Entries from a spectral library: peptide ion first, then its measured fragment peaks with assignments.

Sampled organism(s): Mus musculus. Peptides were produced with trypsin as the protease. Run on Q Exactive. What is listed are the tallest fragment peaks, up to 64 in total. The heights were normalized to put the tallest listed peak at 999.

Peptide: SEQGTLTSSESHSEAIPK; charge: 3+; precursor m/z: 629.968
130.086;80 (y1-NH3), 136.076;120, 147.113;120 (y1), 154.050;120, 171.077;160
175.119;240, 186.088;80 (internal-QG), 187.144;80 (internal-TL-CO), 189.087;599 (a2), 215.139;80 (internal-TL)
217.082;320 (b2), 226.155;120 (y2-H2O), 244.165;999 (y2), 254.150;80, 260.087;80
345.141;80 (b3), 355.197;40, 440.261;80, 444.701;80, 529.754;120
546.266;80, 551.937;120, 577.279;40 (y11-H2O^2), 586.282;160 (y11^2), 603.323;80
614.289;200, 621.782;80, 636.808;280 (y12^2), 649.286;80, 664.305;120
682.325;40, 693.351;120 (y13^2), 743.871;80 (y14^2), 763.372;40 (y15-H2O^2), 772.384;200 (y15^2)
787.380;80, 801.367;80, 827.900;160 (y16-NH3^2), 868.461;40 (y8), 888.393;120
916.367;80, 928.405;80, 1029.440;120, 1084.520;80 (y10), 1142.530;40
1171.560;120 (y11), 1272.610;80 (y12), 1300.600;120
Confidence: 0.99

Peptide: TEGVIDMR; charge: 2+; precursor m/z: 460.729
101.071;70, 102.055;100 (imm(E)), 114.128;300, 120.081;10, 129.103;100 (internal-GV-CO)
140.071;120, 141.066;10, 143.118;10, 147.113;20, 157.097;30 (internal-GV)
158.081;30, 158.093;10 (y1-NH3), 159.076;50 (internal-EG-CO), 168.066;130, 170.045;30
173.092;20, 175.119;100 (y1), 185.092;140, 186.076;10, 187.071;60 (internal-EG)
187.143;40, 203.103;999 (a2), 213.087;50 (b2-H2O), 215.139;20, 226.119;10
231.098;509 (b2), 240.135;20, 258.145;10, 270.108;40 (b3-H2O), 276.191;70
288.119;250 (b3), 306.159;679 (y2), 347.192;10, 359.192;70 (a4), 385.208;10 (internal-GVID)
387.188;30 (b4), 404.159;10 (y3-NH3), 421.186;160 (y3), 429.712;10, 448.241;30
519.276;20, 534.271;280 (y4), 633.339;100 (y5), 690.360;969 (y6), 692.361;40
705.340;10, 778.372;80, 801.388;30 (y7-H2O), 819.402;80 (y7)
Confidence: 0.99